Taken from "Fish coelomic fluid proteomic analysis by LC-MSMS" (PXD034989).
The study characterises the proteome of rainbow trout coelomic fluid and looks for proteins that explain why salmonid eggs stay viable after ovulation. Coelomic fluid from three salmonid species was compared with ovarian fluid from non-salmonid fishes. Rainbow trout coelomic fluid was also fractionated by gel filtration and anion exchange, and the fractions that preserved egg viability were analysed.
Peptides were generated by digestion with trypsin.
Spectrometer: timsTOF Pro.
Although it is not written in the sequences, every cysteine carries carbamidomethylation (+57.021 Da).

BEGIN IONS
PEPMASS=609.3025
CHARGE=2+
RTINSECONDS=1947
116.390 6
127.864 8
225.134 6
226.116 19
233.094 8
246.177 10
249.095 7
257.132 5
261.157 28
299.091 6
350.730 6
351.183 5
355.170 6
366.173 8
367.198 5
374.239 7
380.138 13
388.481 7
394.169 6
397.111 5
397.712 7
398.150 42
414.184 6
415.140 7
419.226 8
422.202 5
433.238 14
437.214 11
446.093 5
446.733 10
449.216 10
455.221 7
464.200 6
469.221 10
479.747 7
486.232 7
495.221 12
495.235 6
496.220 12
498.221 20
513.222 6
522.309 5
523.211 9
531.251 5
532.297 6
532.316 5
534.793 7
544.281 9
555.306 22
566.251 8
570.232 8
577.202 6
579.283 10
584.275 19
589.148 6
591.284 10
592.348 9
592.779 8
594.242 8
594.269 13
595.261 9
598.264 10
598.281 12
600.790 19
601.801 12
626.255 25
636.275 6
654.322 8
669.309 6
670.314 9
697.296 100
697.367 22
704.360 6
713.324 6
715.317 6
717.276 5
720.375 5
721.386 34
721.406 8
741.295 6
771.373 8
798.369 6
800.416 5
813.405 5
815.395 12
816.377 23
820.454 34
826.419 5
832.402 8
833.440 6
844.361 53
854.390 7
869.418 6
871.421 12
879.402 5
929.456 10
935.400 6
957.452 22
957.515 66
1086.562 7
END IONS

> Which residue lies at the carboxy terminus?
The residue is lysine (K).

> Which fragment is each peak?
m/z 233.094: a(2)
m/z 261.157: y(2)
m/z 374.239: y(3)
m/z 380.138: b(3)-H2O
m/z 398.150: b(3)
m/z 437.214: internal-HVEA
m/z 495.221: internal-EHVE
m/z 592.348: y(5)
m/z 598.264: a(5)
m/z 600.790: precursor-NH3 2+
m/z 626.255: b(5)
m/z 697.296: b(6)
m/z 704.360: y(6)-NH3
m/z 721.386: y(6)
m/z 820.454: y(7)
m/z 844.361: b(7)
m/z 929.456: a(8)
m/z 957.452: b(8)
m/z 957.515: y(8)
m/z 1086.562: y(9)

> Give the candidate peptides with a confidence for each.
MEHVEAFINK
Confidence in the match: confident, 99%